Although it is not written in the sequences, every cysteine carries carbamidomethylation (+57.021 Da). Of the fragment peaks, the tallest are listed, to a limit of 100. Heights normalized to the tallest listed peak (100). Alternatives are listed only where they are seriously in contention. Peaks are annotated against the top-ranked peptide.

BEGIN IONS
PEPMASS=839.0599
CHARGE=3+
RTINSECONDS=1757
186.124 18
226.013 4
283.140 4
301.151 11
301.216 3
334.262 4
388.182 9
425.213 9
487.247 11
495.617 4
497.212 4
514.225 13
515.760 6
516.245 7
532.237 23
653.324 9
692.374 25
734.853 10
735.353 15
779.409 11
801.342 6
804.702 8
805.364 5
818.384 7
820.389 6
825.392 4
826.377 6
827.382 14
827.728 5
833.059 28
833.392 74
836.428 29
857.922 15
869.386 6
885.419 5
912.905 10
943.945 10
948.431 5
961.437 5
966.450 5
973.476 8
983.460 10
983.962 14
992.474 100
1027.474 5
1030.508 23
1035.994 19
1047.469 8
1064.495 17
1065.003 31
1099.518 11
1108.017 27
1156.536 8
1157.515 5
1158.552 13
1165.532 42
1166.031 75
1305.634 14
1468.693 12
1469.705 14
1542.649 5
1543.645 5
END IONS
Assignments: 425.213 (y3+), 692.374 (y6+), 779.409 (y7+), 836.428 (y8+), 973.476 (y9+), 487.247 (y9++), 1030.508 (y10+), 515.760 (y10++), 1158.552 (y11+), 1305.634 (y12+), 653.324 (y12++), 1468.693 (y13+), 734.853 (y13++), 857.922 (y15++), 943.945 (y17++), 992.474 (y18++), 1035.994 (y19++), 1064.495 (y20++), 1108.017 (y21++), 1165.532 (y22++), 186.124 (b2+), 301.151 (b3+), 388.182 (b4+), 532.237 (b6+), 801.342 (b9+), 1047.469 (b11+), 983.460 (y18-H2O++), 983.962 (y18-NH3++), 1027.474 (y19-NH3++), 1099.518 (y21-NH3++), 1156.536 (y22-H2O++), 283.140 (b3-H2O+), 514.225 (b6-H2O+), 833.059 (p-H2O+++), 833.392 (p-NH3+++), 516.245 (internal PGDFV), 735.353 (y13++ isotope), 1065.003 (y20++ isotope), 1166.031 (y22++ isotope), 1469.705 (y13+ isotope)
Call: GKDSGSPGDFVYFQGHGSPGIYSR (prob. 99%)
Elemental formula: C112H159N31O36 | Protein: Pyruvate dehydrogenase E1 component (aceE, A0A0D8FY29) | Species: Ferrimicrobium acidiphilum

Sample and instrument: Origin (species): Ferrimicrobium acidiphilum DSM 19497. The sample: strain: DSM 19497; material: cells. The enzyme used for digestion was trypsin. The fragmentation method was HCD, and the measurements were made on Orbitrap Fusion.